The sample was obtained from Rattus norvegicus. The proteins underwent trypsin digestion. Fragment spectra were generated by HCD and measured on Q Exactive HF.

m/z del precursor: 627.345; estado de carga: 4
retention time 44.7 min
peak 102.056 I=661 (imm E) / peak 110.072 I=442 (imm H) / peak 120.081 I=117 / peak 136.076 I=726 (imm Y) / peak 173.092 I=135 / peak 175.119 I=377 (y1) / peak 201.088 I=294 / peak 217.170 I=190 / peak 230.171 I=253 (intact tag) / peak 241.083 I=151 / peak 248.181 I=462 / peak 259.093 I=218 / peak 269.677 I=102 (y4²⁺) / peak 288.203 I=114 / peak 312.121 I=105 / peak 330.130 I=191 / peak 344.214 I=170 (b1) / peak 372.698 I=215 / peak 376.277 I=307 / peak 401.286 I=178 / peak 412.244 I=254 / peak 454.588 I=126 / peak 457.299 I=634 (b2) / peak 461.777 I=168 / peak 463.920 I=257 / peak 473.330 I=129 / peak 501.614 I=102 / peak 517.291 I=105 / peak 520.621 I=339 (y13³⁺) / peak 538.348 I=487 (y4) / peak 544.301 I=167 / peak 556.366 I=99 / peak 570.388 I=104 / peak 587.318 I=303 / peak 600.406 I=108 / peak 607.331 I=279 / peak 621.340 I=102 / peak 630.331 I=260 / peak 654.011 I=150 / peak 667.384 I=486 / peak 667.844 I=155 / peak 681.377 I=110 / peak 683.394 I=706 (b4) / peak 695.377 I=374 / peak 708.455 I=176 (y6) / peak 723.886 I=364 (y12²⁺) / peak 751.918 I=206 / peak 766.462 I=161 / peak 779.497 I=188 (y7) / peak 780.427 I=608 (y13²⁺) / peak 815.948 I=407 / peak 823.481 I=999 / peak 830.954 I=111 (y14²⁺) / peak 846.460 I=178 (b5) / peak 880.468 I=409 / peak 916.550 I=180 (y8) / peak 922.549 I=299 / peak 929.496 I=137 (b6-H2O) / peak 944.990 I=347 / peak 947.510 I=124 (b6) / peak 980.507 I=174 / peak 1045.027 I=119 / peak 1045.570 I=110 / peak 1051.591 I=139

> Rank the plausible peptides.
[TMT6plex]-NLPEYTLLC[Carbamidomethyl]QEHAAVLLHR [99%]

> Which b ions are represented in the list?
b1, b2, b4, b5 and b6.

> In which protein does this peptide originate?
Integrator complex subunit 1 (Ints1, F1M8D7), residues 2174 to 2192.

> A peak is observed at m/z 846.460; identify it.
Identity of m/z 846.460: b5 - the first 5 residues (NLPEY), charge 1+.